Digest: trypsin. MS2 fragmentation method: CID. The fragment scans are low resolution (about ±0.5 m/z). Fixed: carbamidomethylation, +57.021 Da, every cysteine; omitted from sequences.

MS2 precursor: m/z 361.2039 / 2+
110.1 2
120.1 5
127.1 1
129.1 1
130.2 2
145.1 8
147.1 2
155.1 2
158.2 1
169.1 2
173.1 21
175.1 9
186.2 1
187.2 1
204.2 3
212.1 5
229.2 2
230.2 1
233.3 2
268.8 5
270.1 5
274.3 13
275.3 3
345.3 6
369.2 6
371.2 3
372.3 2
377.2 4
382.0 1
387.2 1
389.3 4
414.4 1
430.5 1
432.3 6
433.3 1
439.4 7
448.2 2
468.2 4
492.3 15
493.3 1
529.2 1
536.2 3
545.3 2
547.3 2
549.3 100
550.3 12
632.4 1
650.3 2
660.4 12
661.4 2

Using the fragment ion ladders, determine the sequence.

The precursor appears at m/z 361.2039 with charge 2+; its neutral mass is 720.393 Da.

y series from the C-terminal end, starting value H2O + H+ (19.018):
y1 175.1: +156.1 = R
y2 274.3: +99.2 = V
y3 345.3: +71.0 = A
y4 492.3: +147.0 = F
y5 549.3: +57.0 = G
y6 650.3: +101.0 = T
MH+ minus the last y ion: 71.1 = A

b series, read from the N-terminus, beginning at a proton (1.007):
b2 173.1: +172.1 = perhaps A + T, or D + G (order unknown)
b4 377.2: +204.1 = perhaps F + G, or G + M(+15.99) (order unknown)
From the last b ion to the whole peptide (MH+, less water): 326.2 = a gap consistent with Y + Y

Spectrum assigned to ATGFAVR (calc. 720.392 Da).

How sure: almost certain
Assigned peaks: 175.1 = y1; 274.3 = y2; 345.3 = y3; 492.3 = y4; 549.3 = y5; 650.3 = y6; 173.1 = b2; 377.2 = b4; 212.1 = b3-H2O; 145.1 = a2; 120.1 = F immonium; 493.3 = y4 M+1; 550.3 = y5 M+1